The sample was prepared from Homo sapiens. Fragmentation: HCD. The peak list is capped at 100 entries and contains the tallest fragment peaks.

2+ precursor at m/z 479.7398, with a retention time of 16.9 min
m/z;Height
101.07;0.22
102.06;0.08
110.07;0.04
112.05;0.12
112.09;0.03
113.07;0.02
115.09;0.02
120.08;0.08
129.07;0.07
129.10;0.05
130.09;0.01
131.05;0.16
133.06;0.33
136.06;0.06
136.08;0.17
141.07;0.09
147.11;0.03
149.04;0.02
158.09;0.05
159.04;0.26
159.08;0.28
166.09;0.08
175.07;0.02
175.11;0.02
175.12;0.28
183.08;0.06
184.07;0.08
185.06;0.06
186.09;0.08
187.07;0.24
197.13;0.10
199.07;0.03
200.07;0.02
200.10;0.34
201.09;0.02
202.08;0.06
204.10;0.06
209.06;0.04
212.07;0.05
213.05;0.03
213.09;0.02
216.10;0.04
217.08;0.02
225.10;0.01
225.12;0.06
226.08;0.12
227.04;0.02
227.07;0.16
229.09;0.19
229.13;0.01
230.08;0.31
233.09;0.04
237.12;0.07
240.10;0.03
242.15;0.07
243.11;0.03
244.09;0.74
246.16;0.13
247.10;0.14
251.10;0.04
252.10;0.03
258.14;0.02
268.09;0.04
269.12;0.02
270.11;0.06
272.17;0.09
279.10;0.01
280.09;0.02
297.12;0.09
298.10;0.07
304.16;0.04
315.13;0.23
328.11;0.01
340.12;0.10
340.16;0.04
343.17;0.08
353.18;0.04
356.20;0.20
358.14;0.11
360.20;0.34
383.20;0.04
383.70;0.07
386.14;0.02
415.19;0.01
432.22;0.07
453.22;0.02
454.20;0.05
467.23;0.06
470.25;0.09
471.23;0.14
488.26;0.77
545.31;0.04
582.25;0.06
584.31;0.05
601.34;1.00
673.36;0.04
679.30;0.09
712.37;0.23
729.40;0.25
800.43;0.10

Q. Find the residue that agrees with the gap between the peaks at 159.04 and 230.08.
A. The spacing of 71.04 matches alanine (A), whose residue mass is 71.04.

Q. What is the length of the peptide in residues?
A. 8 residues in total.

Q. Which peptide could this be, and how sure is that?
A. [Carbamyl]-DAQLQNAR, probability 0.99

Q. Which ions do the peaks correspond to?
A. {"101.07": "imm. Q", "112.09": "imm. R-NH3", "131.05": "a1", "158.09": "y1-NH3", "159.04": "b1", "175.12": "y1", "186.09": "internal NA", "200.10": "internal AQ", "202.08": "a2", "212.07": "b2-H2O", "229.13": "y2-NH3", "230.08": "b2", "242.15": "internal QL", "243.11": "internal QN", "246.16": "y2", "340.12": "b3-H2O", "343.17": "y3-NH3", "358.14": "b3", "360.20": "y3", "470.25": "y4-H2O", "471.23": "parent-NH3^2", "488.26": "y4", "582.25": "b5-NH3", "584.31": "y5-NH3", "601.34": "y5", "712.37": "y6-NH3", "729.40": "y6", "800.43": "y7"}